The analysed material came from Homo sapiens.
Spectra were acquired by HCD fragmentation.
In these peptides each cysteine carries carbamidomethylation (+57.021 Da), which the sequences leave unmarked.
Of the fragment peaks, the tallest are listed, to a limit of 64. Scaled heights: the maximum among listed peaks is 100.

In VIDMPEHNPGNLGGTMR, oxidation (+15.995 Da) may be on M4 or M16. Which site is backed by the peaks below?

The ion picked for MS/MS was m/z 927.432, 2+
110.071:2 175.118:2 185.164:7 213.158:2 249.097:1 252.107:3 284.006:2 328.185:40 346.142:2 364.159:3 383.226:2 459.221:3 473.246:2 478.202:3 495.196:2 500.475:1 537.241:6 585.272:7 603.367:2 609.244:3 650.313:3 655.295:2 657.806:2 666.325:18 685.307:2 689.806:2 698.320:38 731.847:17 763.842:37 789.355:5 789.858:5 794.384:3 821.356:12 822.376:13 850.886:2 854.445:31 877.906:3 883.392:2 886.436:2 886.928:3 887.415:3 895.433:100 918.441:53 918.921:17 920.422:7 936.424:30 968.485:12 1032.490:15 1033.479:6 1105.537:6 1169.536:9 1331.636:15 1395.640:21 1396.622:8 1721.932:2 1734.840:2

A modification at M16 accounts for y13^2 at 698.320, b8 at 936.424 and y13 at 1395.640, whereas one at M4 does not. Assigned site M16: VIDMPEHNPGNLGGTM[Oxidation]R.

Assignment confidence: almost certain
Ion assignments: 175.118 = y1, 537.241 = y5, 918.441 = y9, 1032.490 = y10, 1169.536 = y11, 585.272 = y11^2, 1395.640 = y13, 698.320 = y13^2, 763.842 = y14^2, 821.356 = y15^2, 877.906 = y16^2, 213.158 = b2, 328.185 = b3, 459.221 = b4, 685.307 = b6, 822.376 = b7, 936.424 = b8, 1033.479 = b9, 473.246 = y5-CH4SO, 854.445 = y9-CH4SO, 968.485 = y10-CH4SO, 1105.537 = y11-CH4SO, 1331.636 = y13-CH4SO, 666.325 = y13-CH4SO^2, 689.806 = y13-NH3^2, 731.847 = y14-CH4SO^2, 789.355 = y15-CH4SO^2, 650.313 = b12-H2O^2, 185.164 = a2, 794.384 = a7, 895.433 = prec-CH4SO^2, 918.921 = prec-NH3^2, 252.107 = int HN, 364.159 = int PEH, 478.202 = int PEHN, 495.196 = int MPEH, 110.071 = Imm-H, 789.858 = y15-CH4SO^2 M+1